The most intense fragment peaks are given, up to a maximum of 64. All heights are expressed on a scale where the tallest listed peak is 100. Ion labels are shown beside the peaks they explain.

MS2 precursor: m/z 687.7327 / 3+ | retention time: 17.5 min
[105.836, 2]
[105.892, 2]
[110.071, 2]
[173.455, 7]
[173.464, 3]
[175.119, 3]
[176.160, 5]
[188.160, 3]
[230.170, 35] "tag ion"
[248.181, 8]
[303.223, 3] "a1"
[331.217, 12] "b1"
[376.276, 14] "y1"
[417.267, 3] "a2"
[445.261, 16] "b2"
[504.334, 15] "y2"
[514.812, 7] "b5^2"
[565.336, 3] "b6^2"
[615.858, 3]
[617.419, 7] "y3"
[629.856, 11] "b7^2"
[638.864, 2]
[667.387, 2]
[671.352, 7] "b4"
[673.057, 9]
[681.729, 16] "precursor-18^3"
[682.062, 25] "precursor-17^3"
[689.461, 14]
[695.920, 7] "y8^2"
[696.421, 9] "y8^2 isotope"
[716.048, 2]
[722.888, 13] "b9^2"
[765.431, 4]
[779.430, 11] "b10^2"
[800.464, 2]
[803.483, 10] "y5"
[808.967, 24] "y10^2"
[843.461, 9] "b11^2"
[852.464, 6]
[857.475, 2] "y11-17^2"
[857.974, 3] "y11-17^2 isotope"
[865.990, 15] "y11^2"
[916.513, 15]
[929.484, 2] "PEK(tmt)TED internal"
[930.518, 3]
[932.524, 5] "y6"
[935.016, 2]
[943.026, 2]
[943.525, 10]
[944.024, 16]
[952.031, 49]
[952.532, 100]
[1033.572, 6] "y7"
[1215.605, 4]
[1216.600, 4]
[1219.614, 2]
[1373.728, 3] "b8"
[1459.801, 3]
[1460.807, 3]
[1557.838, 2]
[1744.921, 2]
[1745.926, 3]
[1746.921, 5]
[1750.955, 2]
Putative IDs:
1. (tmt)-TNPEK(tmt)TEDALQK(tmt): 0.99
Chemical formula: C81[13C]12H156N19[15N]3O29
Theoretical neutral mass: 2060.1722 Da
Protein match: F-actin-uncapping protein LRRC16A (CARMIL1, Q5VZK9)
Protein positions: 645-656
Protein's organism: Homo sapiens
Neutral mass: 2060.176 Da
Order taken from the database: P3-E4

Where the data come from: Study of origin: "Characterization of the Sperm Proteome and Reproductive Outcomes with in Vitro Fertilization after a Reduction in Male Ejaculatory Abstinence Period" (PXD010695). Material from Homo sapiens was analysed. Sample conditions: material: sperm from semen; clinical group: normal. Digestion enzyme: trypsin. Setup: Orbitrap Fusion, HCD.